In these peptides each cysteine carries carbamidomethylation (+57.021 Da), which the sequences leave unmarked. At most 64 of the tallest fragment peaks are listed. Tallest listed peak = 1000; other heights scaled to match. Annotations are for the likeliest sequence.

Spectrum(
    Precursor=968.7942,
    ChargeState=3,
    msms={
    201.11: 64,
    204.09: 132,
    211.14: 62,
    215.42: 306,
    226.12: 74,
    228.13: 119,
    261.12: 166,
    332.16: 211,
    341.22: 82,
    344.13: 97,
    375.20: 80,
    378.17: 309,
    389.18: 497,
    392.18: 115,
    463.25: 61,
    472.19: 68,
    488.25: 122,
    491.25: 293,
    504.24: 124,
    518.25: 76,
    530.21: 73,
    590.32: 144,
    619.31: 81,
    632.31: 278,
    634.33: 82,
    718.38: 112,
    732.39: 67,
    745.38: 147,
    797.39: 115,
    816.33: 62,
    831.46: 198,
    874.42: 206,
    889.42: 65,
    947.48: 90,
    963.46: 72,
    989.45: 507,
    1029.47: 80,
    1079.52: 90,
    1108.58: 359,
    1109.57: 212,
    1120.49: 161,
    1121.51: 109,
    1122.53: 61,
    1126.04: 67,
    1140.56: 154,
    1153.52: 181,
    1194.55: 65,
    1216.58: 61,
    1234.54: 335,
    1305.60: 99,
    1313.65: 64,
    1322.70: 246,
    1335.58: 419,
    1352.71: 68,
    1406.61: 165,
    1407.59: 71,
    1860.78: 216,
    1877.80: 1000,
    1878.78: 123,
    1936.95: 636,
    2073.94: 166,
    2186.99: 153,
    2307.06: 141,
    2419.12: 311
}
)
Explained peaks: y3 +AER 375.20, y4 +E 504.24, y5 +Q 632.31, y6 +L 745.38, y7 +E 874.42, y8 +D 989.45, y9 +M 1120.49, y10 +N 1234.54, y11 +T 1335.58, y12 +A 1406.61, y16 1877.80, y18 +PV 2073.94, y19 +L 2186.99, b3 +VDY 378.17, b4 +I 491.25, b5 +V 590.32, b6 +Q 718.38, b7 +L 831.46, y16-NH3 1860.78, b12-H2O 1352.71, a4 463.25, internal-LP 211.14, internal-VQ 228.13, internal-IVQ 341.22, internal-PMD 344.13, internal-DYI 392.18, internal-PMDQ 472.19
First choice: VDYIVQLPVPMDQATNMDELQEAER
Reliability: 99%
Modifications: none; Intensity explained: 51%; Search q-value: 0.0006

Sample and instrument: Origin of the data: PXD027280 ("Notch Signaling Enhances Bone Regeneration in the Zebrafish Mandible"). The sample originates from Danio rerio. Sample conditions: material: regenerating mandible tissue. Proteolysis: trypsin. For these measurements the instrument was Q Exactive HF. Fragments with a clear isotope pattern were recalculated as singly charged ions.